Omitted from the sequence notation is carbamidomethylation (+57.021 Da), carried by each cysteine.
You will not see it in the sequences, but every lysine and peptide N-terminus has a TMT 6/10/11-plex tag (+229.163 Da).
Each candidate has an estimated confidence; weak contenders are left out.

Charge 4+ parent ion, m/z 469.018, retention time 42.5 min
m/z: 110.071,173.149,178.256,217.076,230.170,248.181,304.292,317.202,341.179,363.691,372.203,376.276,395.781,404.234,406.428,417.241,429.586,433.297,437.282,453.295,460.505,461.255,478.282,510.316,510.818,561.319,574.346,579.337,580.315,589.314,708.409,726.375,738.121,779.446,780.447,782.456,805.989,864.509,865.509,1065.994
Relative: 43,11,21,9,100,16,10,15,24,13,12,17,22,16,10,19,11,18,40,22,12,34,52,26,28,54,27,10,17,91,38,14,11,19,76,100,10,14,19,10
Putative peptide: SSGQHQNDKGK 99%
PTMs: only the fixed ones
Formula: C70[13C]12H136N21[15N]3O25
Intensity explained: 48%
Bonds covered: 10 of 10
From protein: Basigin (BSG, P35613)
Residues: 367-377
Order not shown by the fragments: none
Explained peaks:
110.071  Imm-H
230.170  tag ion
317.202  b1+
363.691  b5++
376.276  y1+
395.781  y3++
404.234  b2+
433.297  y2+
453.295  y4++
461.255  b3+
510.316  y5++
510.818  y5++ isotope
561.319  a4+
574.346  y6++
589.314  b4+
726.375  b5+

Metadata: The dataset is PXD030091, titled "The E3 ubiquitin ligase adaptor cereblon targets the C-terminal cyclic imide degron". The study covers Homo sapiens and Bos taurus. Recorded for this sample: strain: HEK293T; material: cells. Proteins were cut into peptides with trypsin. Measured on Orbitrap Fusion Lumos (HCD).